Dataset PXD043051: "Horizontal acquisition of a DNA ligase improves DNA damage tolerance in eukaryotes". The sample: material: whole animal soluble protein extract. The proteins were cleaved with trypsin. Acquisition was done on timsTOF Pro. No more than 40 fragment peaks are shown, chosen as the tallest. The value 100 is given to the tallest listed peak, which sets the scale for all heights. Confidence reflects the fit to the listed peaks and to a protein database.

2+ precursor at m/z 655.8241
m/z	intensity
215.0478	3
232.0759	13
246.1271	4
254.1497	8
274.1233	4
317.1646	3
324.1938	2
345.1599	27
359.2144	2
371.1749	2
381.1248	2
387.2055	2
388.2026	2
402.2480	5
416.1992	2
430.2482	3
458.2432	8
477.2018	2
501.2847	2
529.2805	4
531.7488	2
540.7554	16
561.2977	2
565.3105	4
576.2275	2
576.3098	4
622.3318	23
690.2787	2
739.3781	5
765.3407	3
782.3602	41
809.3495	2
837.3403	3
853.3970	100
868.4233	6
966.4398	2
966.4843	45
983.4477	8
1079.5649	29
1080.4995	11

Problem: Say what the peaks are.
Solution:
y3 +NIR	402.2480
y4 +Y	565.3105
y5 +G	622.3318
y6 +C(+57.02)	782.3602
y7 +A	853.3970
y8 +I	966.4843
y9 +L	1079.5649
b2 +AC(+57.02)	232.0759
b3 +L	345.1599
b4 +I	458.2432
b5 +A	529.2805
y6-NH3	765.3407
a3	317.1646
a4	430.2482
a5	501.2847
int(C(+57.02)L-CO)	246.1271
int(C(+57.02)L)	274.1233
int(C(+57.02)GY)	381.1248
int(C(+57.02)LI)	387.2055

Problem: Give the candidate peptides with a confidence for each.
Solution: AC(+57.02)LIAC(+57.02)GYNIR (confidence 99%)

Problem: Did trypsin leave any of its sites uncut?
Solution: The peptide contains none.

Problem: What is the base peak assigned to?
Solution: At m/z 853.3970 the ion is y7, which denotes the last 7 residues (ACGYNIR), charge 1+.